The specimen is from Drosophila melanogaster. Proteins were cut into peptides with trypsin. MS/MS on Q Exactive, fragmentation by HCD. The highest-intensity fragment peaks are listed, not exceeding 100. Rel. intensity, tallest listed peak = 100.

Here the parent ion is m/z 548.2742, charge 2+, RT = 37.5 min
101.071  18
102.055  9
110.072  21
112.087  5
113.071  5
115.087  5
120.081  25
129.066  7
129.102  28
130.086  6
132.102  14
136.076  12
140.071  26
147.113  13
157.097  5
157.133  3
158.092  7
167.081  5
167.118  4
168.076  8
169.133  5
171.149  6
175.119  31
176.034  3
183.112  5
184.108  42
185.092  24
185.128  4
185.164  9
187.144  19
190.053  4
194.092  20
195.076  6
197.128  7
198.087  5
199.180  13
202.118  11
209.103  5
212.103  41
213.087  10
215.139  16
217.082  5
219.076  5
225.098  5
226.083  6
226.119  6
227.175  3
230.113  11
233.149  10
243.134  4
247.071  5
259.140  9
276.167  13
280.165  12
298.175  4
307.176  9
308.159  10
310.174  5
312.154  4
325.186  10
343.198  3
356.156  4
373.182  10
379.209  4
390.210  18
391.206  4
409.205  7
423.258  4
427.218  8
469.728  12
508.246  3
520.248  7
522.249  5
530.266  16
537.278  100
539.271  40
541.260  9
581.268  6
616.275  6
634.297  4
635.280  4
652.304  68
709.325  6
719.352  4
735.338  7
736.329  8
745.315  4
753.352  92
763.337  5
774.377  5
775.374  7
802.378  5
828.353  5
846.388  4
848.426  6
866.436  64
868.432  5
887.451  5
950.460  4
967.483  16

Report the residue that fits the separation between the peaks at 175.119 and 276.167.
The match is threonine (T): gap 101.048, residue mass 101.048.

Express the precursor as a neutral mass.
1094.534 Da, the result of (m/z minus 1.00728) times 2.

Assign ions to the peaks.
{"175.119": "y1 +R", "276.167": "y2 +T", "390.210": "y3 +N", "537.278": "y4 +F", "652.304": "y5 +D", "753.352": "y6 +T", "866.436": "y7 +L", "967.483": "y8 +T", "230.113": "b2 +QT", "343.198": "b3 +L", "158.092": "y1-NH3", "259.140": "y2-NH3", "373.182": "y3-NH3", "520.248": "y4-NH3", "634.297": "y5-H2O", "635.280": "y5-NH3", "735.338": "y6-H2O", "736.329": "y6-NH3", "848.426": "y7-H2O", "950.460": "y8-NH3", "212.103": "b2-H2O", "213.087": "b2-NH3", "325.186": "b3-H2O", "427.218": "b4-NH3", "541.260": "b5-H2O", "802.378": "b7-H2O", "101.071": "a1", "202.118": "a2", "539.271": "precursor-H2O(2+)", "187.144": "int. TL-CO", "197.128": "int. TL-H2O", "215.139": "int. TL", "217.082": "int. TD", "112.087": "Imm-R-NH3", "120.081": "Imm-F"}

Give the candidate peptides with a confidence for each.
QTLTDFNTR (prob. 99%)